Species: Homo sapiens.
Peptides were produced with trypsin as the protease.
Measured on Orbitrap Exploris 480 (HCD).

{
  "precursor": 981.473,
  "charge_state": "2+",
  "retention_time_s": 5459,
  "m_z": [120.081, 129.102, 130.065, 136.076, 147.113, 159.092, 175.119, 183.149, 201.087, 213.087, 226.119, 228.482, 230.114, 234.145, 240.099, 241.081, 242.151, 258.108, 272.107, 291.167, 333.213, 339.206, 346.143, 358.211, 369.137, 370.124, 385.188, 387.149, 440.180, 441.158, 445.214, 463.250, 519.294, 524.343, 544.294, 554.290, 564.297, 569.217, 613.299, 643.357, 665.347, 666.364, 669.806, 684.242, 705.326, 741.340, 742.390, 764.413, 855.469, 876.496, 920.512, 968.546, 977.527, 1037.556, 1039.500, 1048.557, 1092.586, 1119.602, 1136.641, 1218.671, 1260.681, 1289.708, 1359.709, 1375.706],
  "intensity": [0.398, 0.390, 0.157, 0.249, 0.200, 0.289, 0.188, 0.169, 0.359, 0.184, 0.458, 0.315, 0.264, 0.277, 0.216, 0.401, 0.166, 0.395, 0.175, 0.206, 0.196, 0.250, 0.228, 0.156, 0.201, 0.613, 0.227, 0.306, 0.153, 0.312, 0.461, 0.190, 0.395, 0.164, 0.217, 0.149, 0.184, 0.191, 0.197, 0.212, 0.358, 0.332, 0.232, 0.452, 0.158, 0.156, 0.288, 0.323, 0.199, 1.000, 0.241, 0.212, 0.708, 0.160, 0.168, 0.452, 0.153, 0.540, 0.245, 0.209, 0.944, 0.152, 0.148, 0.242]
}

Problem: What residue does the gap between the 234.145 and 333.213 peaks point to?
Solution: Taking the difference yields 99.068, in agreement with valine (V), residue mass 99.068.

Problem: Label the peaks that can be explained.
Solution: immonium F (120.081), y1-H2O (129.102), y1 (147.113), immonium W (159.092), EA internal (201.087), DP internal (213.087), a2 (230.114), y2 (234.145), b2-H2O (240.099), b2-NH3 (241.081), b2 (258.108), PAC internal (272.107), y3 (333.213), PIF internal (358.211), b3-H2O (369.137), b3-NH3 (370.124), PACI internal (385.188), b3 (387.149), b4-H2O (440.180), b4-NH3 (441.158), y4 (519.294), PIFW internal (544.294), b5-H2O (569.217), PIFWV internal (643.357), y5 (666.364), b6-H2O (684.242), y7 (876.496), y9 (1092.586), y11 (1260.681), y12 (1375.706)

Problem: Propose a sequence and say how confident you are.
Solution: QEEAEDPACIPIFWVSK (99%)

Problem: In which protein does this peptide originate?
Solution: Serine/threonine-protein kinase PLK1 (PLK1, P53350), residues 397 to 413.

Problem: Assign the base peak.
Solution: m/z 876.496 represents y7, namely the last 7 residues (PIFWVSK), charge 1+.